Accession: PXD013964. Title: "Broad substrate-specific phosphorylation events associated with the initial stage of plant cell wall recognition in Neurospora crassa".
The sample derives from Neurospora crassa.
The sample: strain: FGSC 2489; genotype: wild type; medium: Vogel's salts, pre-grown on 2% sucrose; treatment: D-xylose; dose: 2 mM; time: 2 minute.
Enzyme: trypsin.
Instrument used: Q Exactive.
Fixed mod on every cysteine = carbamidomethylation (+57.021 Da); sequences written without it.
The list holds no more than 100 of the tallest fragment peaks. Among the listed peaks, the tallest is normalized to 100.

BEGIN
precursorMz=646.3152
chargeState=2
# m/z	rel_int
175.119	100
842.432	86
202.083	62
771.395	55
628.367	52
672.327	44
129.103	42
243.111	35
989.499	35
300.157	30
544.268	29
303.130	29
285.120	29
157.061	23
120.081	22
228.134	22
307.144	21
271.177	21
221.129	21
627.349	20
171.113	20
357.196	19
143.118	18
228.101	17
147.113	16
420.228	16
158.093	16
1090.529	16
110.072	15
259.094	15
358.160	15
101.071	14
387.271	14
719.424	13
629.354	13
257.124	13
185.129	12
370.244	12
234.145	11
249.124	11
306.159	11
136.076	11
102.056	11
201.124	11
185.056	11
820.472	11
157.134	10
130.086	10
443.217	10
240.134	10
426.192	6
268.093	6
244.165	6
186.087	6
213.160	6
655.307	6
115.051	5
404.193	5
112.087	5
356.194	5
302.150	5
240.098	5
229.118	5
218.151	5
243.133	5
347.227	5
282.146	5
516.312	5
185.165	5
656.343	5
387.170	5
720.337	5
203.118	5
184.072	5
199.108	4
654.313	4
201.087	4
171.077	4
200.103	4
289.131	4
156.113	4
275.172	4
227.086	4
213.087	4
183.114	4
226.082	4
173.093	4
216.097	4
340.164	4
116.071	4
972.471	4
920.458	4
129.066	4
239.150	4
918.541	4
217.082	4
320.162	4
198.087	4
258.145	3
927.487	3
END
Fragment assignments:
175.119,y1
306.159,y2
443.217,y3
544.268,y4
672.327,y5
771.395,y6
842.432,y7
989.499,y8
202.083,b2
303.130,b3
158.093,y1-NH3
289.131,y2-NH3
426.192,y3-NH3
654.313,y5-H2O
655.307,y5-NH3
972.471,y8-NH3
184.072,b2-H2O
185.056,b2-NH3
285.120,b3-H2O
143.118,internal AV-CO
171.113,internal AV
198.087,internal NT-H2O
216.097,internal NT
221.129,internal TF-CO
228.134,internal VQ
249.124,internal TF
302.150,internal TFA-H2O
320.162,internal TFA
101.071,imm Q
110.072,imm H
112.087,imm R-NH3
120.081,imm F
Suggested sequence: SNTFAVQTHMR
P(correct): 99%
Also possible: none close
PTMs: none
Theoretical neutral mass: 1290.6139 Da
Backbone bonds with an ion: 9 of 10
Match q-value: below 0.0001
Taxon: Neurospora crassa
Order not fixed by the main ion series: S1-N2